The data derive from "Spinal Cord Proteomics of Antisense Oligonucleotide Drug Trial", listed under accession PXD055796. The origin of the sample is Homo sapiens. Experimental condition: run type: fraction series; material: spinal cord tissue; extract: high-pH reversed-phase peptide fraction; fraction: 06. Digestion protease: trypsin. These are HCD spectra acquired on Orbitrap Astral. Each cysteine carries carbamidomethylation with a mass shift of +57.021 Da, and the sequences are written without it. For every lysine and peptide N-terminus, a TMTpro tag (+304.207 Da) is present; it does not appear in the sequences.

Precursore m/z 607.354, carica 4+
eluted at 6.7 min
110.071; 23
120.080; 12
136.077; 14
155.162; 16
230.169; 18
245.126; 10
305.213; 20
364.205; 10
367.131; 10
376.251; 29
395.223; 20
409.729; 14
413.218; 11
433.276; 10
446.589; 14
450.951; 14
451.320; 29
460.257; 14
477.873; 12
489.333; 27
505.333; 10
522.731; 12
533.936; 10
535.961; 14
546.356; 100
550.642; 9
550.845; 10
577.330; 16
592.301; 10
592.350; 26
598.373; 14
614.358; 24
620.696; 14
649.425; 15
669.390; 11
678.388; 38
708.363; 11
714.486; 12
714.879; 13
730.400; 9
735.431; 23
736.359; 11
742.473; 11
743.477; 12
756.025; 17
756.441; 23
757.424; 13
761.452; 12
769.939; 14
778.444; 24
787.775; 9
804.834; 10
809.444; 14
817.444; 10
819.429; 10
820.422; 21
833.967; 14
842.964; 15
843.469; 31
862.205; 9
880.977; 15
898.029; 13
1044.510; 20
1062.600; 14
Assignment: ALGPVESLQGHLRDPTK
Probability correct: 0.99
Next best: none in contention
Chemical formula: C95[13C]14H182N26[15N]4O31 | Explained intensity: 41% | Protein match: Lethal(2) giant larvae protein homolog 1 (LLGL1, Q15334) | Species: Homo sapiens
Assigned peaks: y(1) (451.320); y(3) (649.425); y(8)(2+) (614.358); y(9)(2+) (678.388); y(11)(2+) (778.444); y(12)(2+) (842.964); b(1) (376.251); b(2) (489.333); b(3) (546.356); b(5) (742.473); y(7)-NH3(2+) (577.330); y(9)-H2O(2+) (669.390); y(11)-NH3(2+) (769.939); y(12)-H2O(2+) (833.967); b(14)-NH3(2+) (880.977); a(5) (714.486); Imm-H (110.071); tag ion (305.213)